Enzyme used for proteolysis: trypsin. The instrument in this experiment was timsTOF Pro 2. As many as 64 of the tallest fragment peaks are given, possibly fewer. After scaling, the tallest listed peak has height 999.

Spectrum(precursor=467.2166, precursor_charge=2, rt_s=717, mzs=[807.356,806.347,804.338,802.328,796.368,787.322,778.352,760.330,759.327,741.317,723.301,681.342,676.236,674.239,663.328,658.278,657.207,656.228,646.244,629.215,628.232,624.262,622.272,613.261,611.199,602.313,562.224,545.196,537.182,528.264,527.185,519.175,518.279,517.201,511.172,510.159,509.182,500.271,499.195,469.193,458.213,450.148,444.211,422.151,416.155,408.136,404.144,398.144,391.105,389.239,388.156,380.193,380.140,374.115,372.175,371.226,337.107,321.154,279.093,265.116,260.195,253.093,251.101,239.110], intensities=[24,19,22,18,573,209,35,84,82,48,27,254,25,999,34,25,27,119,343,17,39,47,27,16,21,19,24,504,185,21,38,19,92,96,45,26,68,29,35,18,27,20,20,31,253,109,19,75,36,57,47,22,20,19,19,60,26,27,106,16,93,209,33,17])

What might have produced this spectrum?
{"HDYEELK": "99%"}

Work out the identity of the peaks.
b2: 253.093
y2: 260.195
y3-H2O: 371.226
EEL internal: 372.175
a3: 388.156
y3: 389.239
b3-H2O: 398.144
YEE-H2O internal: 404.144
DYE internal: 408.136
b3: 416.155
YEE internal: 422.151
p-H2O^2+: 458.213
y4-H2O: 500.271
a4: 517.201
y4: 518.279
b4-H2O: 527.185
DYEE internal: 537.182
b4: 545.196
a5: 646.244
b5-H2O: 656.228
y5-H2O: 663.328
b5: 674.239
y5: 681.342
a6: 759.327
y6-H2O: 778.352
b6: 787.322
y6: 796.368